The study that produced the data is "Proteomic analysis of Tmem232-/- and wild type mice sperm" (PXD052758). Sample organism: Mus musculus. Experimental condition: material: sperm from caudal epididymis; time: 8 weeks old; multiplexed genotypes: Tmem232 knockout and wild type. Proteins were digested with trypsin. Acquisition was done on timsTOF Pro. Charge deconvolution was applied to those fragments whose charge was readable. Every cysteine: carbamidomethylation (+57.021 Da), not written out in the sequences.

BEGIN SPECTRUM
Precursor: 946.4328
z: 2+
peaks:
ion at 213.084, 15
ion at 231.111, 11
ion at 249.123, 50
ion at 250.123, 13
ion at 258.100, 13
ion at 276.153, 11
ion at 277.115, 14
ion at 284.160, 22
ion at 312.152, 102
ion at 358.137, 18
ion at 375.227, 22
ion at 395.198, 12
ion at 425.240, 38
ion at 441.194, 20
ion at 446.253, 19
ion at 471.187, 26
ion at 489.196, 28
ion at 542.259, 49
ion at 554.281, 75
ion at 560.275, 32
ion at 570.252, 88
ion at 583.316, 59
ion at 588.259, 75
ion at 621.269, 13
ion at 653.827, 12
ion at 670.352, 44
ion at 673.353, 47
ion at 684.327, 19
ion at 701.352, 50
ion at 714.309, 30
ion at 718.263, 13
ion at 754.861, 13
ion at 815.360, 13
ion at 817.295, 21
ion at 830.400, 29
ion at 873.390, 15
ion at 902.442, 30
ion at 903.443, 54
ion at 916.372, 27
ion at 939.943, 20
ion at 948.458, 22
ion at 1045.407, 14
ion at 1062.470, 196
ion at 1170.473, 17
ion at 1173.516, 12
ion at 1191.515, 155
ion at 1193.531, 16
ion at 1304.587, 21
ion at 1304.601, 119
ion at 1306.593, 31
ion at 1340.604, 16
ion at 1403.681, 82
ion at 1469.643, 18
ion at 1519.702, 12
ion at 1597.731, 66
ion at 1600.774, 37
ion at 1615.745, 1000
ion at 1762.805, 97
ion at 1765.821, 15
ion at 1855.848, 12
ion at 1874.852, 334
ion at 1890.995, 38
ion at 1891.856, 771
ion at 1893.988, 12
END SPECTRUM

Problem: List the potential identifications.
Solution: EFPDVLECTMSHAVEK [99%]

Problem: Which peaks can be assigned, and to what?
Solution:
y14	1615.745
prec	1891.856
y9	1062.470
y10	1191.515
y11	1304.601
y15	1762.805
b5-H2O	570.252
y12	1403.681
int PDVLE	554.281
b5	588.259
y14-H2O	1597.731
y5	583.316
a2	249.123
b6	701.352
a6	673.353
y6	670.352
int PDVL	425.240
a5	560.275
y8	902.442
int PDVLEC	714.309
b7	830.400
b4	489.196
b4-H2O	471.187
y3	375.227
y4	446.253
b15++	873.390
b2	277.115
y10-H2O	1173.516
y2	276.153

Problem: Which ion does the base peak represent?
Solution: m/z: 1615.745 | Ion: y14 | Description: the last 14 residues (PDVLECTMSHAVEK), charge 1+